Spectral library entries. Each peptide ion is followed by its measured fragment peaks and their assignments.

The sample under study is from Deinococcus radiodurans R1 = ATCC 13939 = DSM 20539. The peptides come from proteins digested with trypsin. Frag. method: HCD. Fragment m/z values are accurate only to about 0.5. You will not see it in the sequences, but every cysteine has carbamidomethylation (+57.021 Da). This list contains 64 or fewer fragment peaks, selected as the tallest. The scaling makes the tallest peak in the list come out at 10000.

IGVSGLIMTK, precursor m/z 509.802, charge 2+
120.20[4014] | 129.11[1700] <y1-H2O> | 143.20[1281] <a2> | 144.14[1578] | 147.14[1764] <y1> | 159.21[1260]
169.13[914] | 171.13[3779] <b2> | 173.24[885] | 175.26[869] | 183.23[1174] | 187.27[1398]
197.18[945] | 199.21[906] | 201.18[3599] | 214.19[1062] | 225.29[1860] | 229.25[758]
232.26[993] | 233.22[3130] | 244.22[833] | 248.24[1409] <y2> | 258.22[1219] | 261.30[805]
262.20[1018] | 270.17[1015] <b3> | 288.25[1497] | 311.16[845] | 354.14[771] | 371.18[1004]
379.26[3672] <y3> | 385.66[898] | 389.37[781] | 395.49[820] | 414.39[1119] <b5> | 425.37[1052]
444.40[1670] | 474.37[1197] <y4-H2O> | 491.49[1036] | 492.38[3752] <y4> | 529.41[1185] | 557.38[2886]
558.47[864] | 635.47[1118] | 656.48[842] | 657.51[1156] | 662.55[4016] <y6> | 690.53[1483]
691.51[1053] | 731.57[803] | 749.62[7544] <y7> | 750.55[1093] <y7 isotope> | 757.52[5522] | 758.50[3479]
789.52[1309] | 790.46[1038] | 791.60[1886] | 804.55[906] | 821.54[834] | 848.64[2581] <y8>
876.61[881] | 904.68[809] | 905.67[10000] <y9> | 906.62[1824] <y9 isotope>
Estimated confidence: 99%